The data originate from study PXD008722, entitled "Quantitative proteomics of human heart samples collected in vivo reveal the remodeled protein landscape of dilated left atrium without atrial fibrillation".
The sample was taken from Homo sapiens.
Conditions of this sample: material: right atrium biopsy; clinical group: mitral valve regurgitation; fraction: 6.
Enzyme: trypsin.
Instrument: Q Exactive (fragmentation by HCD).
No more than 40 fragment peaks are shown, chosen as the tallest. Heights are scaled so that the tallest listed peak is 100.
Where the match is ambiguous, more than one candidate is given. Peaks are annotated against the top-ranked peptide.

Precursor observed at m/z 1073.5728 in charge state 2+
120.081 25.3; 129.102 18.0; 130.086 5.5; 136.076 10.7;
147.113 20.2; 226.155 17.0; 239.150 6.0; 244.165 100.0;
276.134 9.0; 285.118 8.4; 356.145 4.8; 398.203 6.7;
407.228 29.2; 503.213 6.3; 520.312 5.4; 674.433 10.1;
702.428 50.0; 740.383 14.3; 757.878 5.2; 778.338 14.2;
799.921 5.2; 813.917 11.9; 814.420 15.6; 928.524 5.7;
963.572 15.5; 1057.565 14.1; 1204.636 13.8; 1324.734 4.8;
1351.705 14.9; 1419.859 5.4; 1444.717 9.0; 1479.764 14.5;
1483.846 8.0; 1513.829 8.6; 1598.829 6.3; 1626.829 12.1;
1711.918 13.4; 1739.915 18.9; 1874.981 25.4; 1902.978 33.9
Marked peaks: y2 244.165 | b6 702.428 | b15 1902.978 | y3 407.228 | a15 1874.981 | Imm-F 120.081 | y1 147.113 | b14 1739.915 | y1-H2O 129.102 | y2-H2O 226.155 | b13++ M+1 814.420 | b11 1351.705 | b12 1479.764 | b12++ 740.383 | internal-PEEFFQ 778.338 | b9 1057.565 | b10 1204.636 | a14 1711.918 | b13 1626.829 | b13++ 813.917 | Imm-Y 136.076 | a6 674.433 | internal-FQ 276.134 | y11 1444.717 | internal-PEEF 503.213 | a13 1598.829 | b2-NH3 239.150 | b8 928.524 | y1-NH3 130.086 | y4 520.312 | internal-PEE 356.145
Suggested sequence: VRYGLIPEEFFQFLYPK [0.99]
Backbone bonds with an ion: 10 of 16; Taxon: Homo sapiens; Precursor neutral mass: 2145.131 Da; Stretches of unproven order: V1-I6, P7-E8